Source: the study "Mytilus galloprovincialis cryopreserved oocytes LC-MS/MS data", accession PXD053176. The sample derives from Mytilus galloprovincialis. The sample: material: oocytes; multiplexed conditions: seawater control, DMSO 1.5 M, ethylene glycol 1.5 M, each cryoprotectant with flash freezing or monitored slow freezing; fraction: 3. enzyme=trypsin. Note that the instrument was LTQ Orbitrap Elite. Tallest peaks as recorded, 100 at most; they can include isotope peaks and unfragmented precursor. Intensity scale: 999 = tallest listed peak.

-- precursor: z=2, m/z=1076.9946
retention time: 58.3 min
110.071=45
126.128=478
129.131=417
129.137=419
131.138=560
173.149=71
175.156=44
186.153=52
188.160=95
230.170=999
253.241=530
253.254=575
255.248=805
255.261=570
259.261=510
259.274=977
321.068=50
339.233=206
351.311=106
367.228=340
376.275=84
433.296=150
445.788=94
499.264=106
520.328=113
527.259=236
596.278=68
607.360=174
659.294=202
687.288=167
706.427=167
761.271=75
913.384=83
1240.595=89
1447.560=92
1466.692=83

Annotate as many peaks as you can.
- y1, 376.28
- y2, 433.30
- y3, 520.33
- y4, 607.36
- y5, 706.43
- y10, 1240.60
- y12, 1466.69
- b1, 367.23
- b2, 527.26
- b3, 687.29
- b5, 913.38
- b10, 1447.56
- a1, 339.23
- a2, 499.26
- a3, 659.29
- imm H, 110.07
- intact tag, 230.17
- reporter, 126.13
- reporter, 129.13
- reporter, 129.14
- reporter, 131.14

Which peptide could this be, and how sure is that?
1. (+229.16)-HC(+57.02)C(+57.02)PEGTTC(+57.02)DVSSGK(+229.16) | almost certain, 99%

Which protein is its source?
Granulins domain-containing protein (MGAL_10B073416, A0A8B6EV71), residues 406 to 420; it is shared, with other genes numbering 3.

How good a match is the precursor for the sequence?
Expected m/z 1076.9949; deviation -0.3 ppm.

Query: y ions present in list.
y1, y2, y3, y4, y5, y10 and y12.